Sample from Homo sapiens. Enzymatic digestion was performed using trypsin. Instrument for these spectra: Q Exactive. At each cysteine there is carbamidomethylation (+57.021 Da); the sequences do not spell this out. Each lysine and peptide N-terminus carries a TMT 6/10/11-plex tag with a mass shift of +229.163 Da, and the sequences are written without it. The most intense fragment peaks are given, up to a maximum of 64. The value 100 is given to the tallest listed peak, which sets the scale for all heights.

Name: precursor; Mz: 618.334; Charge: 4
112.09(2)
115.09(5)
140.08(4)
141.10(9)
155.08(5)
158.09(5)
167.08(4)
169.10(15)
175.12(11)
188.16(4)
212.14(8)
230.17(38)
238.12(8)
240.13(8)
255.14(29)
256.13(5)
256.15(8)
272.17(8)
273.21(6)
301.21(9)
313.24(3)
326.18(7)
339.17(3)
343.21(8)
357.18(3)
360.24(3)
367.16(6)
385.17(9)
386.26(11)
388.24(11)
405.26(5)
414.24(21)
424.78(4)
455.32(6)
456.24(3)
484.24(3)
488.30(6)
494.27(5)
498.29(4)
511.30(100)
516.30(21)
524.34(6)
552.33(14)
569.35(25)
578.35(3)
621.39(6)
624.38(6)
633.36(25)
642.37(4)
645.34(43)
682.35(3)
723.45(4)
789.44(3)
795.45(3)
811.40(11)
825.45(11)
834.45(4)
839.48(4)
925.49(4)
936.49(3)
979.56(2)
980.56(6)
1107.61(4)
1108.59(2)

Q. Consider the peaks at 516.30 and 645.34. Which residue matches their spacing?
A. Gap of 129.04 observed, consistent with residue mass 129.04 for glutamate (E).

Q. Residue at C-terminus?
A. Arginine, i.e. R.

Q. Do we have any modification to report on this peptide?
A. Yes, it is modified: phosphorylation on S6.

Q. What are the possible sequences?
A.
#1 ASQEPS(ph)PKPGTEVIPAAPR (confident)

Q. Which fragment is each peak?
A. {"112.09": "imm(R-NH3)", "141.10": "int PA-CO", "155.08": "int PG", "158.09": "y1-NH3", "169.10": "int PA", "175.12": "y1", "230.17": "whole tag", "238.12": "int PGT-H2O", "240.13": "int PAA", "255.14": "y2-NH3", "256.13": "int PGT", "256.15": "y5²⁺", "272.17": "y2", "273.21": "a1", "301.21": "b1", "326.18": "y3-NH3", "343.21": "y3", "360.24": "a2", "385.17": "int PGTE", "388.24": "b2", "414.24": "y4", "455.32": "int PK", "484.24": "int PGTEV", "488.30": "a3", "494.27": "y5-NH3", "498.29": "b3-H2O", "511.30": "y5", "516.30": "b3", "624.38": "y6", "633.36": "b8-H3PO4²⁺", "645.34": "b4", "682.35": "b8²⁺", "723.45": "y7", "825.45": "b12-H3PO4²⁺", "839.48": "int PKPGTE", "1107.61": "y11"}

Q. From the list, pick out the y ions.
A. y1, y2, y3, y4, y5, y6, y7 and y11.

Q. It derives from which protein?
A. FLYWCH family member 2 (FLYWCH2, Q96CP2), residues 16 to 34.